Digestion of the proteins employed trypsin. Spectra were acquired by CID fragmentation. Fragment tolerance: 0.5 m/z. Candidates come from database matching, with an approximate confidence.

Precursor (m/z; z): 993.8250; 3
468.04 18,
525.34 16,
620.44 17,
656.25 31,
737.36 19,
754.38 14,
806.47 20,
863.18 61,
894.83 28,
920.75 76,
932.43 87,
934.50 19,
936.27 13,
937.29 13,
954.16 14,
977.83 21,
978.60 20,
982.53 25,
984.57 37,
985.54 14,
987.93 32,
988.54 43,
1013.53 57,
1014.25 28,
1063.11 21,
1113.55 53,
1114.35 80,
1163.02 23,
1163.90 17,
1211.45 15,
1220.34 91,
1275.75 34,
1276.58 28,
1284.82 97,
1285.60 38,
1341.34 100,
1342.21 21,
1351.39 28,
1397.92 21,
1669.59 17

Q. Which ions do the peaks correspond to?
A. 468.04 -> y8(2+), 525.34 -> y9(2+), 620.44 -> y5, 737.36 -> b7-NH3, 754.38 -> b7, 806.47 -> y7, 863.18 -> y15(2+), 894.83 -> y24(3+), 920.75 -> y16(2+), 932.43 -> y25(3+), 934.50 -> y8, 977.83 -> y17(2+), 987.93 -> precursor-H2O(3+), 1013.53 -> y18(2+), 1063.11 -> y19(2+), 1113.55 -> y20(2+), 1163.02 -> y21(2+), 1220.34 -> y22(2+), 1284.82 -> y23(2+), 1341.34 -> y24(2+), 1397.92 -> y25(2+)

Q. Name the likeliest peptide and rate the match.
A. NALLENVTVADDGKIDFDDKSVTENTR (confident, 99%)

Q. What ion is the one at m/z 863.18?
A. Ion y15(2+) is the peak at m/z 863.18: the last 15 residues (GKIDFDDKSVTENTR), charge 2+.

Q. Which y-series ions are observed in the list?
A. y5, y7, y8, y9, y15, y16, y17, y18, y19, y20, y21, y22, y23, y24 and y25.

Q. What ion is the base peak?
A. The peak at m/z 1341.34 is the ion y24(2+), which here means the last 24 residues (LENVTVADDGKIDFDDKSVTENTR), charge 2+.